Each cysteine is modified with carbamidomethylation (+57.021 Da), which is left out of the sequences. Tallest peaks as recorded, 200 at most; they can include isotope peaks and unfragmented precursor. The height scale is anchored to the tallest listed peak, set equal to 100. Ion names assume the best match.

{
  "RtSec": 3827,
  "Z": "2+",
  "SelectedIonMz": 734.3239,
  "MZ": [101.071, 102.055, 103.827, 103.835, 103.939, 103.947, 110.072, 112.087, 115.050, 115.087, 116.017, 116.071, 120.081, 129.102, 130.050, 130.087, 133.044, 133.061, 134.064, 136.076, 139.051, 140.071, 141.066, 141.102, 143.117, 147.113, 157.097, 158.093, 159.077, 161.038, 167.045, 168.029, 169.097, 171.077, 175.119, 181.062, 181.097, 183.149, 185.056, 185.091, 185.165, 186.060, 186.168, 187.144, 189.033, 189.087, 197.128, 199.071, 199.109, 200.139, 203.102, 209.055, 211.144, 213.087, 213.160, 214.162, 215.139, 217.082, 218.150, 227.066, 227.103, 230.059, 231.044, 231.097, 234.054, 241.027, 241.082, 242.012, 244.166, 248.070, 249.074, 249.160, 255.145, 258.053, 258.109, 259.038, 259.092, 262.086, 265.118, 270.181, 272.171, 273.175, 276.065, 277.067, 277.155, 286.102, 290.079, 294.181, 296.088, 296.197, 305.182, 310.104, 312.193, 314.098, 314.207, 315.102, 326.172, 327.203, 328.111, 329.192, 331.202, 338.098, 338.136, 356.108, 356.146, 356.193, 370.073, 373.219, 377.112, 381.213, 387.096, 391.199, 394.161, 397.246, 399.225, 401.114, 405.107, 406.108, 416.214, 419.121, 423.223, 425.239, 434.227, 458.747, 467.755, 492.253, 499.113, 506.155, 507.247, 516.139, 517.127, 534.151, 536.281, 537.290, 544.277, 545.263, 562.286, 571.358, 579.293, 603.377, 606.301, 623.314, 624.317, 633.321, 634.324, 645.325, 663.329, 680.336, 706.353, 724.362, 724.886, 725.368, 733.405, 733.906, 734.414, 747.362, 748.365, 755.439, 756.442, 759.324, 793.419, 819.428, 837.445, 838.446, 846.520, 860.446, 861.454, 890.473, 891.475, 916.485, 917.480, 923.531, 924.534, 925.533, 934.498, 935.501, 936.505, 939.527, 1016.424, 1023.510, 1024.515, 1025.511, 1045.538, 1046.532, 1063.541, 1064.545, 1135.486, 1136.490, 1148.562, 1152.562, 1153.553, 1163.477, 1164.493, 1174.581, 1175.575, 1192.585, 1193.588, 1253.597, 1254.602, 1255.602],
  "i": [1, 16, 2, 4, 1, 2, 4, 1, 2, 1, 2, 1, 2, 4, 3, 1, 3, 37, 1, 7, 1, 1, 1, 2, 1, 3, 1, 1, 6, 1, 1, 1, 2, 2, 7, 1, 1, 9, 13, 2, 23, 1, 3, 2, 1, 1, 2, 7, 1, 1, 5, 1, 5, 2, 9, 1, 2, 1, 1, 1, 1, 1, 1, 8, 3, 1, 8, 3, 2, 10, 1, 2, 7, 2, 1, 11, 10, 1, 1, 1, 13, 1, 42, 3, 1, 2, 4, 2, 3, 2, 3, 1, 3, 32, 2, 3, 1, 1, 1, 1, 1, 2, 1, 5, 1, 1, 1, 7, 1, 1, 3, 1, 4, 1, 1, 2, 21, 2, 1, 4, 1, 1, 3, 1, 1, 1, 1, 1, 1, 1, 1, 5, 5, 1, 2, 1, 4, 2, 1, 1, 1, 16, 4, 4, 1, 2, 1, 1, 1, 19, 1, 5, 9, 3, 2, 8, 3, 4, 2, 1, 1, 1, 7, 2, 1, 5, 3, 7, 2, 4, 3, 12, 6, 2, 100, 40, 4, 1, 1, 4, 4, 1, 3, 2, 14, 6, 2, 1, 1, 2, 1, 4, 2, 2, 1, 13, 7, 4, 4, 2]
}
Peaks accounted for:
175.119  y(1)
272.171  y(2)
373.219  y(3)
536.281  y(4)
623.314  y(5)
724.362  y(6)
837.445  y(7)
934.498  y(8)
467.755  y(8)++
1063.541  y(9)
1192.585  y(10)
276.065  b(2)
405.107  b(3)
534.151  b(4)
158.093  y(1)-NH3
255.145  y(2)-NH3
356.193  y(3)-NH3
706.353  y(6)-H2O
819.428  y(7)-H2O
916.485  y(8)-H2O
458.747  y(8)-H2O++
1045.538  y(9)-H2O
1174.581  y(10)-H2O
258.053  b(2)-H2O
387.096  b(3)-H2O
516.139  b(4)-H2O
248.070  a(2)
377.112  a(3)
506.155  a(4)
171.077  int TS-H2O
181.097  int TP-H2O
183.149  int PL-CO
187.144  int LT-CO
189.087  int TS
197.128  int LT-H2O
199.109  int TP
211.144  int PL
215.139  int LT
227.103  int EP
231.097  int EE-CO
241.082  int EE-H2O
259.092  int EE
262.086  int CE-CO
265.118  int YT
290.079  int CE
294.181  int PLT-H2O
312.193  int PLT
338.136  int EEP-H2O
356.146  int EEP
399.225  int PLTS
401.114  int CEE-H2O
419.121  int CEE
562.286  int PLTSY
663.329  int PLTSYT
102.055  E immonium
112.087  R-NH3 immonium
133.044  C(cam) immonium
136.076  Y immonium
249.074  a(2) isotope
273.175  y(2) isotope
277.067  b(2) isotope
406.108  b(3) isotope
624.317  y(5) isotope
725.368  y(6) isotope
838.446  y(7) isotope
935.501  y(8) isotope
936.505  y(8) 2nd isotope
1064.545  y(9) isotope
1175.575  y(10)-H2O isotope
1193.588  y(10) isotope
Shortlist: {"DCEEPLTSYTPR": "confident"}
PTMs: only the fixed ones | Molecular formula: C61H94N16O24S | Mass error: -1.0 ppm | Share of listed intensity explained: 56% | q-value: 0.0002 | Precursor neutral mass: 1466.633 Da | Stretches of unproven order: D1-C2

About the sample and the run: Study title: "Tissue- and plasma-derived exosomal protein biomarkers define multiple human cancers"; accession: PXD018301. The study's record names Homo sapiens and Mus musculus. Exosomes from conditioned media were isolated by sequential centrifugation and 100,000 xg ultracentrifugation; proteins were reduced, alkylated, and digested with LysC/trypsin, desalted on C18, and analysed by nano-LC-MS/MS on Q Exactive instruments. Experimental condition: strain: Pan02 (pancreatic cancer cell line); material: exosomes from cell culture supernatant; extract: sequential ultracentrifugation, tryptic digest. The digesting enzyme was trypsin. Precursors were fragmented using HCD.